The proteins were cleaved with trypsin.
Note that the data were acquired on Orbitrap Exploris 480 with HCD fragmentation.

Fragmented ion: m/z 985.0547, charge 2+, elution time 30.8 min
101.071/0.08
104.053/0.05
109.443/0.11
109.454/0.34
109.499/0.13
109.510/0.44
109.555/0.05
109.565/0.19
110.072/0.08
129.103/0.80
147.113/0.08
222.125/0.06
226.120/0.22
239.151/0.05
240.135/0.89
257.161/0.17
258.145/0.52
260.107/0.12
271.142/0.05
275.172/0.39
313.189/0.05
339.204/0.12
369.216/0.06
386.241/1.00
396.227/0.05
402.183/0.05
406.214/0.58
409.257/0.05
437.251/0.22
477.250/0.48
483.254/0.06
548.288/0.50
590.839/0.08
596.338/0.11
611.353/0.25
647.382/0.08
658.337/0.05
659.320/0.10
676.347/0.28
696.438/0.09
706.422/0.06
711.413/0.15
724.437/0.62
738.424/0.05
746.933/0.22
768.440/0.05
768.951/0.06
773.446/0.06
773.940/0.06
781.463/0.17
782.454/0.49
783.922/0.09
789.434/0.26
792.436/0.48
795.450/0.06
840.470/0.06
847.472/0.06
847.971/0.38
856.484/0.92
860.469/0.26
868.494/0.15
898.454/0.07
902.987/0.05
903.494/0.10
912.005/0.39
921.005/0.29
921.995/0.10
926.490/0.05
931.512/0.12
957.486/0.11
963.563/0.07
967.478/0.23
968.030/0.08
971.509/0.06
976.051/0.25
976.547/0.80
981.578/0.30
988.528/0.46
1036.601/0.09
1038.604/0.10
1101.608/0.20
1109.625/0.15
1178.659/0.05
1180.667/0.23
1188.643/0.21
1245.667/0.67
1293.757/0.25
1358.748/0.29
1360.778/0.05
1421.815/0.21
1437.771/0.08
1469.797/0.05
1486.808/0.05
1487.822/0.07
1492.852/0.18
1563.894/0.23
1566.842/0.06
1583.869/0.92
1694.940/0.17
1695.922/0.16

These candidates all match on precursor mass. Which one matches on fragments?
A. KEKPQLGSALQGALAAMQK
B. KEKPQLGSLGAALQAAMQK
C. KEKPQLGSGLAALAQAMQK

B, namely KEKPQLGSLGAALQAAMQK. b and y ions matched in the spectrum: 32 for A, 41 for B and 36 for C.

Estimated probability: 99%
Marked peaks: 386.241 -> b3+, 1583.869 -> y16+, 856.484 -> y17++, 240.135 -> b2-H2O+, 129.103 -> y1-H2O+, 976.547 -> prec-NH3++, 1245.667 -> y13+, 724.437 -> b6+, 406.214 -> y3+, 258.145 -> b2+, 548.288 -> y5+, 782.454 -> b16++, 792.436 -> y16++, 477.250 -> y4+, 988.528 -> y10+, 912.005 -> b18++, 275.172 -> y2+, 847.971 -> b17++, 981.578 -> b9+, 921.005 -> y18++, 1358.748 -> y14+, 676.347 -> y6+, 789.434 -> y7+, 860.469 -> y8+, 1293.757 -> b13+, 976.051 -> prec-H2O++, 611.353 -> b5+, 1563.894 -> b16+, 1180.667 -> b12+, 746.933 -> b15++, 226.120 -> PQ internal, 1421.815 -> b14+, 1188.643 -> y12+, 1101.608 -> y11+, 1492.852 -> b15+, 1694.940 -> b17+, 781.463 -> b7+, 257.161 -> y2-H2O+, 1109.625 -> b11+, 711.413 -> b14++, 868.494 -> b8+, 339.204 -> PQL internal, 260.107 -> MQ internal, 931.512 -> y9+, 903.494 -> b18-NH3++, 659.320 -> y6-NH3+, 1038.604 -> b10+, 783.922 -> y16-NH3++, 696.438 -> a6+, 147.113 -> y1+, 101.071 -> Q immonium, 590.839 -> b12++, 647.382 -> b13++, 1487.822 -> y15+ 13C, 963.563 -> b9-H2O+, 1566.842 -> y16-NH3+, 773.940 -> b16-NH3++, 847.472 -> y17-H2O++, 483.254 -> EKPQ internal, 706.422 -> b6-H2O+, 971.509 -> y10-NH3+, 369.216 -> b3-NH3+, 773.446 -> b16-H2O++, 1486.808 -> y15+, 1469.797 -> y15-NH3+, 902.987 -> b18-H2O++, 402.183 -> QAAM internal, 104.053 -> M immonium, 396.227 -> PQLG internal, 271.142 -> QAA internal, 738.424 -> b15-NH3++, 313.189 -> ALQ internal